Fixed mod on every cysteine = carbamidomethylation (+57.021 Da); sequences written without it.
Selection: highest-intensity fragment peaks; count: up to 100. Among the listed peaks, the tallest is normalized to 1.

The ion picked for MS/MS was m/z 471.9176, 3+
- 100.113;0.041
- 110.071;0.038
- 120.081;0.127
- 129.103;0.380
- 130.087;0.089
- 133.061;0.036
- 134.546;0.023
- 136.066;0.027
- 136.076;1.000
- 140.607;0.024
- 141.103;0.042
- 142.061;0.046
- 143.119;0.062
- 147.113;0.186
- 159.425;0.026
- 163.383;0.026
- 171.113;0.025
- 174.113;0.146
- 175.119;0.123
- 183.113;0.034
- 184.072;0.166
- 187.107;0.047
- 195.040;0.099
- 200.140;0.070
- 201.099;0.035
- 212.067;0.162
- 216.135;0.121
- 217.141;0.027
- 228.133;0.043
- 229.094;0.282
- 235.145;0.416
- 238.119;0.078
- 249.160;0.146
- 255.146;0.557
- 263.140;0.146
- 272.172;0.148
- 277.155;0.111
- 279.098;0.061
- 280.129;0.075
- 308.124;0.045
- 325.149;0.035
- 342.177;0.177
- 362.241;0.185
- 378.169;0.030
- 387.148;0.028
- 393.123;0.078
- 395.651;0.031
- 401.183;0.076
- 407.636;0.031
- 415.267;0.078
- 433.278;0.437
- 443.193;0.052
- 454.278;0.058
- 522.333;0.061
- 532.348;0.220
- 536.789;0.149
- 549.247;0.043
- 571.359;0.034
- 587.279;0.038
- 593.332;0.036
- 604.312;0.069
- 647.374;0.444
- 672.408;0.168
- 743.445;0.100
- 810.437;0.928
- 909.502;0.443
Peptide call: NNLYVYDVASKK [almost certain]
Mods: none; Molecular formula: C64H100N16O20; Monoisotopic mass: 1412.7300 Da; Error: +0.7 ppm; Stretches of unproven order: S10-K11
Peak assignments:
m/z 147.113: y1
m/z 362.241: y3
m/z 433.278: y4
m/z 217.141: y4²⁺
m/z 532.348: y5
m/z 647.374: y6
m/z 810.437: y7
m/z 909.502: y8
m/z 536.789: y9²⁺
m/z 593.332: y10²⁺
m/z 229.094: b2
m/z 342.177: b3
m/z 604.312: b5
m/z 129.103: y1-H2O
m/z 130.087: y1-NH3
m/z 415.267: y4-H2O
m/z 212.067: b2-NH3
m/z 325.149: b3-NH3
m/z 587.279: b5-NH3
m/z 201.099: a2
m/z 143.119: int. VA-CO
m/z 171.113: int. VA
m/z 200.140: int. NL-CO
m/z 216.135: int. SK
m/z 228.133: int. NL
m/z 235.145: int. YV-CO
m/z 249.160: int. LY-CO
m/z 263.140: int. YV
m/z 277.155: int. LY
m/z 279.098: int. YD
m/z 378.169: int. VYD
m/z 136.076: imm. Y

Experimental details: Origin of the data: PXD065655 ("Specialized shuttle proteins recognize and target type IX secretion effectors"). Origin (species): Flavobacterium johnsoniae. Sample conditions: strain: CJ1827 (streptomycin-resistant derivative of ATCC 17061); material: cell lysate; medium: Casitone Yeast Extract (CYE); extract: anti-GFP co-immunoprecipitation after DSSO cross-linking. The proteins had been digested by trypsin. Note that the instrument was Q Exactive Plus. The software merged each recognised isotope cluster into one peak at charge 1.